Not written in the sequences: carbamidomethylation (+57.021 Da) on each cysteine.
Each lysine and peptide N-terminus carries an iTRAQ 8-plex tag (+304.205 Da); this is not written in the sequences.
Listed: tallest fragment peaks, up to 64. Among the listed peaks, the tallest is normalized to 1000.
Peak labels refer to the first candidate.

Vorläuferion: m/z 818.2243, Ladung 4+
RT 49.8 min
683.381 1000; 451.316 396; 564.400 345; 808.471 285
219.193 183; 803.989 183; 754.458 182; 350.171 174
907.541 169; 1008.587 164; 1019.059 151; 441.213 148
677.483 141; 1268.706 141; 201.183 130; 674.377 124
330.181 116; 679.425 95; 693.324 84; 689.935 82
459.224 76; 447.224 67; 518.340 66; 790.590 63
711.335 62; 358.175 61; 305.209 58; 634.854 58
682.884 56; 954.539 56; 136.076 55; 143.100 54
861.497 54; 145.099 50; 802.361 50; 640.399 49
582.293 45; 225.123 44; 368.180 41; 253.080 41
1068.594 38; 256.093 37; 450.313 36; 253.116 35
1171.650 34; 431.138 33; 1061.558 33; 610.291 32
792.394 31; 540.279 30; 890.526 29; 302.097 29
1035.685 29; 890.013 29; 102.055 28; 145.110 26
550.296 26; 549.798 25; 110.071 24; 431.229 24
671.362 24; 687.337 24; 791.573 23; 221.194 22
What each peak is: 102.055 -> immonium E, 302.097 -> int N[Deamidated]GE, 431.138 -> int N[Deamidated]GEE, 451.316 -> y1, 518.340 -> b4 2+, 564.400 -> y2, 640.399 -> b6 2+, 677.483 -> y3, 687.337 -> int PFVEVN[Deamidated], 689.935 -> b7 2+, 754.458 -> b8 2+, 803.989 -> b9 2+, 861.497 -> b10 2+, 890.013 -> b11 2+, 954.539 -> b12 2+, 1019.059 -> b13 2+, 1035.685 -> b4, 1068.594 -> b14 2+
ID: KGQLPFVEVN[Deamidated]GEEVADSAIIIK
Confidence in the match: secure
Alternatives: none found
Chemical formula: C127[13C]21H245N34[15N]3O44
Calculated mass: 3268.8687 Da
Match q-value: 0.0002
Organism: Penaeus vannamei

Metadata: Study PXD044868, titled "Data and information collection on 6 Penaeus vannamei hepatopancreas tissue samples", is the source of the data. The sample material stems from Penaeus vannamei. Sample conditions: material: hepatopancreas; treatment: white spot syndrome virus infection; time: 12 h post infection. Digestion protease: trypsin. MS used: Q Exactive HF.